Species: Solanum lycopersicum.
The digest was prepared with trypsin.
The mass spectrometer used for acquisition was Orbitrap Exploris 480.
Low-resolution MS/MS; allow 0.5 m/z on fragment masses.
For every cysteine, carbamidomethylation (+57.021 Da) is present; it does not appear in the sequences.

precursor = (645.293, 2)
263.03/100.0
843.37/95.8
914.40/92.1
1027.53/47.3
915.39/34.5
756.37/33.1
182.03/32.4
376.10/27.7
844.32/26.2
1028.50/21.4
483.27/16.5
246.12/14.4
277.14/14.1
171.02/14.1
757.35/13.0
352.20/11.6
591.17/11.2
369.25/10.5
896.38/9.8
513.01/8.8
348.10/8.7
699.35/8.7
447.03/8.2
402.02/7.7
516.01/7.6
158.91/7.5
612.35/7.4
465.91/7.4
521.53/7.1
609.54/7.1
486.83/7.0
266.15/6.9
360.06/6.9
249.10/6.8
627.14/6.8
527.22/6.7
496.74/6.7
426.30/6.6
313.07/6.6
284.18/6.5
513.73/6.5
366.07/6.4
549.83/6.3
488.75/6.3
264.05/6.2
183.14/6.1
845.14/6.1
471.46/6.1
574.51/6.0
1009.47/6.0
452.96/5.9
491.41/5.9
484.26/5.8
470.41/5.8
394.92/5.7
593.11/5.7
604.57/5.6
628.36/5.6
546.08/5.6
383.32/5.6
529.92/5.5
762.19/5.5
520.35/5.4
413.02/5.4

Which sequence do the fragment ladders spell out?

Precursor m/z = 645.293, charge = 2+, neutral mass = 1288.571 Da.

Reading from the C-terminal end, the y series starts at water plus a proton (19.018):
y? 369.25: +350.23 = residues left unassigned
y? 426.30: +57.05 = G
y? 483.27: +56.97 = G
y? 612.35: +129.08 = E
y? 699.35: +87.00 = S
y? 756.37: +57.02 = G
y? 843.37: +87.00 = S
y? 914.40: +71.03 = A
y? 1027.53: +113.13 = L/I
Gap from the last y ion to MH+: 262.05 = a gap (could be D + F, or D + M(+15.99), or M + M, or V + Y, in either order)

The b ions, taken from the N-terminus, build up from a proton (1.007):
b2 263.03: +262.02 = a gap (could be D + F, or D + M(+15.99), or M + M, or V + Y, in either order)
b3 376.10: +113.07 = L/I
b4 447.03: +70.93 = A
b6 591.17: +144.14 = a gap (could be G + S, in either order)

That gives [262.02 Da]LASGSEGG[350.23 Da]; these steps do not settle the rest. L = Leu or Ile.

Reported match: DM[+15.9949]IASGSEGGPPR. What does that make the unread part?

Gap 262.02 -> DM[+15.9949] (262.062)
Gap 350.23 -> PPR (350.207)
Peptide mass: 1288.572 Da (calculated).

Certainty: very strong
Matched peaks: 263.03 (b2), 348.10 (a3), 352.20 (y3-NH3), 369.25 (y3), 376.10 (b3), 426.30 (y4), 447.03 (b4), 483.27 (y5), 484.26 (y5 M+1), 591.17 (b6), 612.35 (y6), 699.35 (y7), 756.37 (y8), 757.35 (y8 M+1), 843.37 (y9), 844.32 (y9 M+1), 896.38 (y10-H2O), 914.40 (y10), 915.39 (y10 M+1), 1009.47 (y11-H2O), 1027.53 (y11), 1028.50 (y11 M+1)